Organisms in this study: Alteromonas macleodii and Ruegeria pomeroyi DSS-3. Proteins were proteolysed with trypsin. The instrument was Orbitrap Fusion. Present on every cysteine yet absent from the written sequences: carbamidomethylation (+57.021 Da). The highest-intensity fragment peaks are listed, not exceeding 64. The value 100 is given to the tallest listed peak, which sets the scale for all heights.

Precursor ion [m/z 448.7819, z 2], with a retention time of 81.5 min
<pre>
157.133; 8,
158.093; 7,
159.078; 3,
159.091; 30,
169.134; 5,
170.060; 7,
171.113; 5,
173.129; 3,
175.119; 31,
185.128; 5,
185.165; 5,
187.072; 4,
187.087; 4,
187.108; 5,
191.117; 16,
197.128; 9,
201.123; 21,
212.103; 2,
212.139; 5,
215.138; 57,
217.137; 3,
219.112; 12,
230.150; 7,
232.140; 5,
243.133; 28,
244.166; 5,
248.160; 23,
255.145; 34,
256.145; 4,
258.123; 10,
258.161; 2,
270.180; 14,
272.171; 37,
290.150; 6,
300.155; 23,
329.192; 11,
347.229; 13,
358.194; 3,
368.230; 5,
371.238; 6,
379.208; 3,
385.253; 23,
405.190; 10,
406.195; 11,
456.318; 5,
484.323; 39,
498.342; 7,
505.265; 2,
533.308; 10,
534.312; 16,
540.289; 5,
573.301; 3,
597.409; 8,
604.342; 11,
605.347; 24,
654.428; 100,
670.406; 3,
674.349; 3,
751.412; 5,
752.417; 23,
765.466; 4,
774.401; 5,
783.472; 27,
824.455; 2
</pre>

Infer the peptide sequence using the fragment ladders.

Neutral mass 895.549 Da (precursor m/z 448.7819, 2+).

y ladder from the C-terminus, baseline water + proton = 19.018:
y1 175.119: +156.101 = R
y2 272.171: +97.052 = P
y3 385.253: +113.082 = L/I
y4 484.323: +99.070 = V
y5 597.409: +113.086 = L/I
y6 654.428: +57.019 = G
y7 783.472: +129.044 = E
The gap from the last y ion to the whole peptide (MH+) is 113.08, which corresponds to L/I

With a proton (1.007) as the starting point, the b ladder from the N-terminus reads:
b2 243.133: +242.126 = perhaps E + L/I, or K + N (order unknown)
b3 300.155: +57.022 = G

The match is LEGLVIPR (calculated mass 895.549 Da). The masses do not tell L from I, so that choice is not read from the ladders.

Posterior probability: 99%
Peak assignments: y1 at 175.119; y2 at 272.171; y3 at 385.253; y4 at 484.323; y5 at 597.409; y6 at 654.428; y7 at 783.472; b2 at 243.133; b3 at 300.155; y1-NH3 at 158.093; y2-NH3 at 255.145; y3-NH3 at 368.230; y7-H2O at 765.466; a2 at 215.138; int. EG-CO at 159.078; int. GL at 171.113; int. EG at 187.072; int. GLV at 270.180